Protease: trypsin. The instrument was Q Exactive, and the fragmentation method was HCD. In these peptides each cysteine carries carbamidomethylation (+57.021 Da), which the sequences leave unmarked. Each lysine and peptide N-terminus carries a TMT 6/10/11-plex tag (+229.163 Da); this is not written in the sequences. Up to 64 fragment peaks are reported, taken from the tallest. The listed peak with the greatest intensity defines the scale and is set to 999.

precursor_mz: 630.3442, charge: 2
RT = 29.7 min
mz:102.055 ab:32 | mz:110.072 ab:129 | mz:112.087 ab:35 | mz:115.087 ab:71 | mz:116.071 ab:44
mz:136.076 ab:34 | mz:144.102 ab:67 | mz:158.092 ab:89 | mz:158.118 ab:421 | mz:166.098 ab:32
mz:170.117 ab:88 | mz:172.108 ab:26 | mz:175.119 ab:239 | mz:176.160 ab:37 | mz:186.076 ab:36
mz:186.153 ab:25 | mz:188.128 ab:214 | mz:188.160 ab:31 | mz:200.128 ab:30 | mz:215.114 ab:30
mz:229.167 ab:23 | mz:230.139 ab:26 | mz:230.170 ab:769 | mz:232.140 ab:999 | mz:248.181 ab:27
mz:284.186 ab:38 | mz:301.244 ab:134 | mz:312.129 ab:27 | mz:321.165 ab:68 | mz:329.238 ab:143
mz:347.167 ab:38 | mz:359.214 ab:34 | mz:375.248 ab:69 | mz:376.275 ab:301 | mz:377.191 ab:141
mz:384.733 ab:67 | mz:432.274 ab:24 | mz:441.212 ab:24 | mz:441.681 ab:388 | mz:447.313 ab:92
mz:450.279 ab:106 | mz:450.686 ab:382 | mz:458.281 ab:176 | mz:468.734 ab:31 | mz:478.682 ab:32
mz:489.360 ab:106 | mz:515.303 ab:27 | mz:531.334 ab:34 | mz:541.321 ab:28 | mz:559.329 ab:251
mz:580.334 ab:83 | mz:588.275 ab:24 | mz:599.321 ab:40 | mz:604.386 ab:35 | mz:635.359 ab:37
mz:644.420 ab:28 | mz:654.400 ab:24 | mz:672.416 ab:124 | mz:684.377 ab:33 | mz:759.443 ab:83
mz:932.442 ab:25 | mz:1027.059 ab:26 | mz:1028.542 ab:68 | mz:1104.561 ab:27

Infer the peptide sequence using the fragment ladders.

In neutral form, the 2+ precursor at m/z 630.3442 has a mass of 1258.674 Da.

The y series is read from the C-terminus and starts from water plus a proton (19.018):
y1 175.119: +156.101 = R
y2 232.140: +57.021 = G
y3 347.167: +115.027 = D
y(n) 588.275: +241.108 = an open gap
Spacing between the final y ion and MH+: 671.41 = an open gap

With a proton (1.007) as the starting point, the b ladder from the N-terminus reads:
b1 329.238: +328.231 = V with the terminal +229.16
b2 458.281: +129.043 = E
b3 559.329: +101.048 = T
b4 672.416: +113.087 = L/I
b5 759.443: +87.027 = S
b(n) 1028.542: +269.099 = an open gap
What is left from the last b ion to MH+ less water: 213.13 = a gap that may be G + R, or N + V (this step gives no order)

Joining the ladders at b 759.443 and y 347.167: 154.08 = a gap that may be G + P (this step gives no order)

What the steps support is VETLS[154.08]DGR; they leave the rest open. Mass does not tell L from I, so L stands for either.

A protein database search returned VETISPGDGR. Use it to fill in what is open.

154.08: PG, 154.074 by calculation
The whole peptide comes to 1258.672 Da, against 1258.674 measured.

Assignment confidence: 99%
Labelled peaks: imm E 102.055 | imm R-NH3 112.087 | y1-NH3 158.092 | y1 175.119 | y2-NH3 215.114 | tag ion 230.170 | y2 232.140 | a1 301.244 | b1 329.238 | y3 347.167 | b2 458.281 | a3 531.334 | b3-H2O 541.321 | b3 559.329 | y6 588.275 | a4 644.420 | b4-H2O 654.400 | b4 672.416 | b5 759.443 | b8 1028.542